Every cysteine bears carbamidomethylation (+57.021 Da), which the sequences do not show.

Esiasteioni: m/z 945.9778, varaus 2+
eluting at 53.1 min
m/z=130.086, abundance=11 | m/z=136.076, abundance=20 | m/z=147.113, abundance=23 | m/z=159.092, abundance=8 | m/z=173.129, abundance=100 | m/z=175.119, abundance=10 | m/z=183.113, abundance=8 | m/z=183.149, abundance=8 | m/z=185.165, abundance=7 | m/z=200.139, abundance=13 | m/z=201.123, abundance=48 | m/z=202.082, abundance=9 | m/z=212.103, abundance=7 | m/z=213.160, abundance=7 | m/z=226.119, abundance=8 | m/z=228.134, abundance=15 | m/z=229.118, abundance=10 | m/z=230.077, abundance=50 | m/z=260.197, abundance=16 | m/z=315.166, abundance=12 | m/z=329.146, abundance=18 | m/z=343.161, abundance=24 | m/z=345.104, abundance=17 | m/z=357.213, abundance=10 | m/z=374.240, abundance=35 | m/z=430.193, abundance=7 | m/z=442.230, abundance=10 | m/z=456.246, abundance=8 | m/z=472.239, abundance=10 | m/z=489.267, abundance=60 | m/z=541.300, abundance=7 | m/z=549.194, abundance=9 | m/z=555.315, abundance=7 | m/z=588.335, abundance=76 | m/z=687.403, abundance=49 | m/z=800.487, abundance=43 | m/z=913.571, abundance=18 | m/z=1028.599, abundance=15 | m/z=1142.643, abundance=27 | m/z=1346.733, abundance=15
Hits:
1. SLNDN[Deamidated]GFNDILVVDNLK - 0.98
Elemental formula: C82H131N21O30 | Bond coverage: 14 of 16 | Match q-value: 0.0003 | Source protein: ADP-L-glycero-D-manno-heptose-6-epimerase (hldD, B6EPB6) | Protein positions: 18-34 | Protein's organism: Aliivibrio salmonicida | Observed mass: 1889.941 Da | Order taken from the database: S1-L2, G6-F7
Ions assigned: 173.129 a2, 588.335 y5, 489.267 y4, 230.077 int(ND), 687.403 y6, 201.123 b2, 800.487 y7, 374.240 y3, 1142.643 y10, 343.161 int(LND), 147.113 y1, 329.146 int(VDN), 913.571 y8, 345.104 int(NDN[Deamidated]), 260.197 y2, 1028.599 y9, 228.134 int(LN), 1346.733 y12, 200.139 int(LN-CO), 315.166 b3, 130.086 y1-NH3, 472.239 y4-NH3, 229.118 int(DI), 357.213 y3-NH3, 442.230 int(VDNL), 202.082 int(ND-CO), 456.246 int(NDIL), 183.113 b2-H2O, 430.193 b4, 213.160 int(LV), 185.165 int(LV-CO)

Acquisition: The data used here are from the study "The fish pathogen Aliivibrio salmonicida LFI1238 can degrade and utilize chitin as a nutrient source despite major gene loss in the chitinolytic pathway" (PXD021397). In terms of species, the sample is from Aliivibrio salmonicida LFI1238. Sample conditions: strain: LFI1238; medium: minimal medium with 1% beta-chitin as sole carbon source; time: mid-exponential phase. The peptides result from digestion with trypsin. Instrument: Q Exactive (fragmentation by HCD).